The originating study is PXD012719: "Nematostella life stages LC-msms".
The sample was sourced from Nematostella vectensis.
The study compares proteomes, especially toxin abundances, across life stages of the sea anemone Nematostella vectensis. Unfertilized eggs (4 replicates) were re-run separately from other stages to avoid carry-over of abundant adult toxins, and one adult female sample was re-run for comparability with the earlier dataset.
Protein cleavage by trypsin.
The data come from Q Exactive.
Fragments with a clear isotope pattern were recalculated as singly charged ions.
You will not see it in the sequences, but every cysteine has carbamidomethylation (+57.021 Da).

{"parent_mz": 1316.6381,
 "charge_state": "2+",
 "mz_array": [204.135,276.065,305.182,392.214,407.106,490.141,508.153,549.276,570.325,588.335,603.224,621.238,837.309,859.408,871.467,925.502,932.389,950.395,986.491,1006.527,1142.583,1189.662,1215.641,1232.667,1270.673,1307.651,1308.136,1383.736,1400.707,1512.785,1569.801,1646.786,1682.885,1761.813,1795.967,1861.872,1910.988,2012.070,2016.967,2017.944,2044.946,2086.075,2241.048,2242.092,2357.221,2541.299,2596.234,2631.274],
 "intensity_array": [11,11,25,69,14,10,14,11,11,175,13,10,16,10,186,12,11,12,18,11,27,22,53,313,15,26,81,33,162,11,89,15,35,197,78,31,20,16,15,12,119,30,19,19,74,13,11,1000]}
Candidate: CDMTLTDLLGELQRDPWPVSTGK (almost certain)
Modifications: only the fixed ones; Molecular formula: C113H182N30O38S2; Bonds covered: 16 of 22; Organism: Nematostella vectensis; Observed mass: 2631.262 Da
Ions assigned: 204.135 y2, 276.065 b2, 305.182 y3, 392.214 y4, 407.106 b3, 490.141 b4-H2O, 508.153 b4, 570.325 y6-H2O, 588.335 y6, 603.224 b5-H2O, 621.238 b5, 837.309 b7, 871.467 y8, 932.389 b8-H2O, 950.395 b8, 986.491 y9, 1006.527 y18++, 1308.136 parent-NH3++, 1383.736 y12, 1512.785 y13, 1569.801 y14, 1646.786 b14, 1682.885 y15, 1761.813 b15, 1795.967 y16, 1910.988 y17, 2044.946 b17, 2241.048 b19, 2357.221 y21